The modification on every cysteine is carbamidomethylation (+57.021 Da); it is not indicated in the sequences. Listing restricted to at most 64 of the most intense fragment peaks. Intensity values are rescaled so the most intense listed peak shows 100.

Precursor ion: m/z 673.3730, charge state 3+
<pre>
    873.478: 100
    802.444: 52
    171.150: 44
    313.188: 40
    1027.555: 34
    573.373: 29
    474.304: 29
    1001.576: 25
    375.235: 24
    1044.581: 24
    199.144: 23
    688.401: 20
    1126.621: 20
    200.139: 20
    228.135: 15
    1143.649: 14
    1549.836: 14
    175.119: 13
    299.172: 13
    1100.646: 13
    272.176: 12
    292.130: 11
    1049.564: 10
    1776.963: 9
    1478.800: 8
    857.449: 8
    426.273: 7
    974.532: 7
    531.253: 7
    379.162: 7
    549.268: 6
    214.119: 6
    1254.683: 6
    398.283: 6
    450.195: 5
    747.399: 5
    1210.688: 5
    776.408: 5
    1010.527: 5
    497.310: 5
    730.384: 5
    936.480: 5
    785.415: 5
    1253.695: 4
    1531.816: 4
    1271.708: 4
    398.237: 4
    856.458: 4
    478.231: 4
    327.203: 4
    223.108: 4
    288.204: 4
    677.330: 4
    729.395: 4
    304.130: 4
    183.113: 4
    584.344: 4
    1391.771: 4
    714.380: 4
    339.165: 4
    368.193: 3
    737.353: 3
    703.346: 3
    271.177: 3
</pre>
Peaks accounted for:
y1 175.119
y2 288.204
y3 375.235
y4 474.304
y5 573.373
y6 688.401
y7 802.444
y8 873.478
y9 1044.581
y10 1143.649
y11 1271.708
b2 199.144
b3 313.188
b4 426.273
b5 497.310
b6 584.344
b7 747.399
b9 974.532
y2-NH3 271.177
y7-NH3 785.415
y8-NH3 856.458
y9-NH3 1027.555
y10-NH3 1126.621
y11-H2O 1253.695
y11-NH3 1254.683
b7-H2O 729.395
b7-NH3 730.384
b8-H2O 857.449
a2 171.150
NI-CO internal 200.139
VN internal 214.119
NI internal 228.135
YQ internal 292.130
NIA internal 299.172
VNI internal 327.203
SYQ internal 379.162
VNIA internal 398.237
SYQV internal 478.231
Leading candidate: VVNIASYQVK(carb)ANDVVSIR
Estimated probability: 90%
Mods: carbamylation on K10
Molecular formula: C88H148N26O28
Calculated mass: 2017.0956 Da
Error: +0.8 ppm
Bonds covered: 16 of 17
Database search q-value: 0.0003
Source protein: Small ribosomal subunit protein uS4 (rpsD, A0A0M3F0X6)
Position in protein: 129-146
Protein's organism: Enterobacter cloacae

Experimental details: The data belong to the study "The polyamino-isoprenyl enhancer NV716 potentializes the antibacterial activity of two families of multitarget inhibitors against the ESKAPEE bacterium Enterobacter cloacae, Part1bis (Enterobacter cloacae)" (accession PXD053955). Sample organism: Enterobacter cloacae. Recorded for this sample: strain: ATCC 23355; material: cell lysate; extract: streptavidin enrichment of click-labelled proteins. The proteins had been digested by trypsin. Run on Q Exactive Plus. Charge deconvolution was applied to those fragments whose charge was readable.